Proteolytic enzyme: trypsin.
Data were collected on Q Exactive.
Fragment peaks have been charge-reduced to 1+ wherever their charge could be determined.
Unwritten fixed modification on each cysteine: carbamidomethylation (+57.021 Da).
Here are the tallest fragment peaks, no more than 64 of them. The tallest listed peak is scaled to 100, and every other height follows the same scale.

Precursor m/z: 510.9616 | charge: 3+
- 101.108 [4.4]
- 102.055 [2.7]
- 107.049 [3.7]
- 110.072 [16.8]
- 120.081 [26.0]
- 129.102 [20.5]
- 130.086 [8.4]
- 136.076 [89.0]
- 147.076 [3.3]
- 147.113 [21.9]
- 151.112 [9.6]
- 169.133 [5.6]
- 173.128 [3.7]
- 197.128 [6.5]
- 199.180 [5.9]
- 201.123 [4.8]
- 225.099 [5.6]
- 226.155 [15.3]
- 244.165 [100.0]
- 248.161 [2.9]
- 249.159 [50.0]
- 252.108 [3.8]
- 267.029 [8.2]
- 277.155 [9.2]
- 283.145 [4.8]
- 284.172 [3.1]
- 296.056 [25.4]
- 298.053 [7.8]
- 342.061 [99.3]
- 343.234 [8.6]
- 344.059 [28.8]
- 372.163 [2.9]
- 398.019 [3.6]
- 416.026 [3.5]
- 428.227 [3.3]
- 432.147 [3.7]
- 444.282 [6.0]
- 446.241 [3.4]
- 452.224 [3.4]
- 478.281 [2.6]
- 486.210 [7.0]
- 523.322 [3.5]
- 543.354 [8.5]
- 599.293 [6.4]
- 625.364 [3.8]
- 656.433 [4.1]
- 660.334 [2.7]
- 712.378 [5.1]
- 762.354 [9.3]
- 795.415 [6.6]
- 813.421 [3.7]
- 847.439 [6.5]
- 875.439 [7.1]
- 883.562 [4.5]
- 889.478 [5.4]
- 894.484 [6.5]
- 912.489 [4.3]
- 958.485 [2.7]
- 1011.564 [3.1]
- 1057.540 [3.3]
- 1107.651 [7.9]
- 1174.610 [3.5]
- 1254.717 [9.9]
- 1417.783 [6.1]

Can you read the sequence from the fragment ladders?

The precursor m/z of 510.9616 at charge 3+ translates to a neutral mass of 1529.863 Da.

y-ion series, C-terminus onward, starting at 19.018 (water plus a proton):
y1 147.113: +128.095 = K
y2 244.165: +97.052 = P
y3 343.234: +99.069 = V
y5 543.354: +200.120 = tentatively L/I + S, or T + V, order unknown
y6 656.433: +113.079 = L/I
y8 883.562: +227.129 = tentatively A + R, or L/I + N, or Q + V, order unknown
y10 1107.651: +224.089 = tentatively H + S, order unknown
y11 1254.717: +147.066 = F
y12 1417.783: +163.066 = Y
From the last y ion up to MH+: 113.09 = L/I

The b-ion series, read from the N-terminus, with a start of 1.007 (one proton):
b2 277.155: +276.148 = tentatively L/I + Y, order unknown
b? 762.354: +485.199 = an unread stretch
b? 875.439: +113.085 = L/I

Joining the ladders at b 762.354 and y 883.562: 114.04 = N

Partial sequence: LYF[224.089 Da]NLL[200.120 Da]VPK. Each L may be isoleucine.

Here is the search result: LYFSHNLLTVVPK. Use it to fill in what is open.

224.089 Da is SH, whose residues add up to 224.091.
200.120 Da is TV, whose residues add up to 200.116.
The whole peptide comes to 1529.861 Da, against 1529.863 measured.

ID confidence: firm, 98%
Assigned peaks:
y2: 244.165
imm(Y): 136.076
a2: 249.159
imm(F): 120.081
y1: 147.113
y1-H2O: 129.102
imm(H): 110.072
y2-H2O: 226.155
y11: 1254.717
b6: 762.354
b2: 277.155
y3: 343.234
y5: 543.354
y1-NH3: 130.086
y10: 1107.651
b7: 875.439
internal FSHN: 486.210
internal VP: 197.128
y12: 1417.783
internal SH: 225.099
internal VP-CO: 169.133
internal TV: 201.123
y8: 883.562
imm(K): 101.108
y6: 656.433
internal HN: 252.108
internal TV-CO: 173.128
internal SHNL: 452.224
internal FSH: 372.163
internal HNLL: 478.281